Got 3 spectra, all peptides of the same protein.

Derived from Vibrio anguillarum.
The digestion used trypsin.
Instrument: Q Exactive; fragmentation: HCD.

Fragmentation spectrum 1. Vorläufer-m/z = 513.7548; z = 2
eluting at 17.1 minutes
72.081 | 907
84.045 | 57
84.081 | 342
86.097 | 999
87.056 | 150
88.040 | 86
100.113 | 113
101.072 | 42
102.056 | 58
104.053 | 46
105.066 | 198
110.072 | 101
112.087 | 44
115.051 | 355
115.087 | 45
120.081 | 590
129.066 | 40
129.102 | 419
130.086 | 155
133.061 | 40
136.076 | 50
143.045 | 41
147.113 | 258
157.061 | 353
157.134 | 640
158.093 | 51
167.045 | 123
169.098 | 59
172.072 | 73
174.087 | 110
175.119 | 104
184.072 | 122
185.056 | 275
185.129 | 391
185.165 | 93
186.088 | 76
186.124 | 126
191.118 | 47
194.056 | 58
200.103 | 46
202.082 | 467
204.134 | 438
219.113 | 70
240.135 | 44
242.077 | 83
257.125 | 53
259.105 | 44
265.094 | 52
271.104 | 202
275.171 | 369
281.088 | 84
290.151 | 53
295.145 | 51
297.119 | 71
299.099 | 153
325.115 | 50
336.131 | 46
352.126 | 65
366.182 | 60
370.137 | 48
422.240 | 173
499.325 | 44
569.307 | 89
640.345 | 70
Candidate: SNGGAAFFAGK (confidence 99%)
Ion assignments: 147.113 is y1, 204.134 is y2, 275.171 is y3, 422.240 is y4, 569.307 is y5, 640.345 is y6, 202.082 is b2, 259.105 is b3, 129.102 is y1-H2O, 130.086 is y1-NH3, 186.124 is y2-H2O, 184.072 is b2-H2O, 185.056 is b2-NH3, 242.077 is b3-NH3, 299.099 is b4-NH3, 370.137 is b5-NH3, 174.087 is a2, 186.088 is int GGA, 200.103 is int GAA, 257.125 is int GGAA, 290.151 is int AAF, 366.182 is int AFF, 84.081 is imm(K-NH3), 87.056 is imm(N), 120.081 is imm(F)

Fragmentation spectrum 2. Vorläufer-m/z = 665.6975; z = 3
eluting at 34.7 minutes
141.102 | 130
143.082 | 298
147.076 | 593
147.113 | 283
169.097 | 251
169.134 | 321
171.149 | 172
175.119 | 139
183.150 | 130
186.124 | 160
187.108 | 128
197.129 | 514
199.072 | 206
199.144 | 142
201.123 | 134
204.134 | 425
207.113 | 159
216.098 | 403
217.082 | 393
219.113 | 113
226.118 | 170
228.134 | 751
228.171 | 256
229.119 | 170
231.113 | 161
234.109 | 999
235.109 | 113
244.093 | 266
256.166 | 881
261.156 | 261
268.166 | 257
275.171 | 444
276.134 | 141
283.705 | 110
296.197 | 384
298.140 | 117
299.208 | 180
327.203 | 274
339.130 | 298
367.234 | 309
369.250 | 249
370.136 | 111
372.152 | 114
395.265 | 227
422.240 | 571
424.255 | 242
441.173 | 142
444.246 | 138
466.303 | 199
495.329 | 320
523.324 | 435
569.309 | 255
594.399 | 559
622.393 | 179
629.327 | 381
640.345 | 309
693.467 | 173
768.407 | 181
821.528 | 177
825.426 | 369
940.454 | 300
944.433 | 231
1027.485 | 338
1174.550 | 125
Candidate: VKAPVVVQFSN[+0.9840]GGAAFFAGK (confidence 99%)
Ion assignments: 147.113 is y1, 204.134 is y2, 275.171 is y3, 422.240 is y4, 569.309 is y5, 640.345 is y6, 768.407 is y8, 825.426 is y9, 940.454 is y10, 1027.485 is y11, 1174.550 is y12, 228.171 is b2, 299.208 is b3, 495.329 is b5, 594.399 is b6, 693.467 is b7, 821.528 is b8, 186.124 is y2-H2O, 187.108 is y2-NH3, 141.102 is b3-H2O^2, 268.166 is int APV, 276.134 is int FAG, 296.197 is int PVV, 327.203 is int VVQ, 367.234 is int APVV, 395.265 is int PVVV, 523.324 is int PVVVQ

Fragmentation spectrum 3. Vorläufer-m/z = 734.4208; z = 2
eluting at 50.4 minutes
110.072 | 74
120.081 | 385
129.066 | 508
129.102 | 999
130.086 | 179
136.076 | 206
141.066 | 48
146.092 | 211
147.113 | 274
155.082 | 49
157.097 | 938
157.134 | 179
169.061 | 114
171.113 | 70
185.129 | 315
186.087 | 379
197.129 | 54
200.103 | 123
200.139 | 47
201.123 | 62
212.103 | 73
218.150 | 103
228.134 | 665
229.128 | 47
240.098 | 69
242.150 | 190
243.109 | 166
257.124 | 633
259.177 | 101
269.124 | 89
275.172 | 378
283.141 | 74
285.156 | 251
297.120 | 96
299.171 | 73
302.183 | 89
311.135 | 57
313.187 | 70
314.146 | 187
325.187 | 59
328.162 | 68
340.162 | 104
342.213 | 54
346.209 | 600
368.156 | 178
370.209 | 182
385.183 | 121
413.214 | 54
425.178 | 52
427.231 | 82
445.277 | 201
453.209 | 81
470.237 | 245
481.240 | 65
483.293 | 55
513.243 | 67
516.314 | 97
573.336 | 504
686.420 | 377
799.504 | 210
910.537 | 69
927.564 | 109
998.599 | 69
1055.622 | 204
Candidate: [+43.0058]-LAGQGAQILGAVAGAK (confidence 90%)
Ion assignments: 147.113 is y1, 218.150 is y2, 275.172 is y3, 346.209 is y4, 445.277 is y5, 516.314 is y6, 573.336 is y7, 686.420 is y8, 799.504 is y9, 927.564 is y10, 998.599 is y11, 1055.622 is y12, 157.097 is b1, 228.134 is b2, 285.156 is b3, 413.214 is b4, 470.237 is b5, 130.086 is y1-NH3, 201.123 is y2-NH3, 910.537 is y10-NH3, 453.209 is b5-NH3, 129.102 is a1, 200.139 is a2, 129.066 is int AG, 171.113 is int LG, 186.087 is int GQ, 200.103 is int AQ, 242.150 is int QI, 243.109 is int GQG, 257.124 is int AGQ, 299.171 is int GAVA, 313.187 is int AQI, 314.146 is int AGQG, 370.209 is int GAQI, 385.183 is int QGAQ

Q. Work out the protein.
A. Fructose-bisphosphate aldolase (fbaA, A0A191W1B9).

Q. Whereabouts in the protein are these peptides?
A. VKAPVVVQFSNGGAAFFAGK (53-72), SNGGAAFFAGK (62-72), LAGQGAQILGAVAGAK (76-91).

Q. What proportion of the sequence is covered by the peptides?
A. That is 36 of 358 residues, so 10%.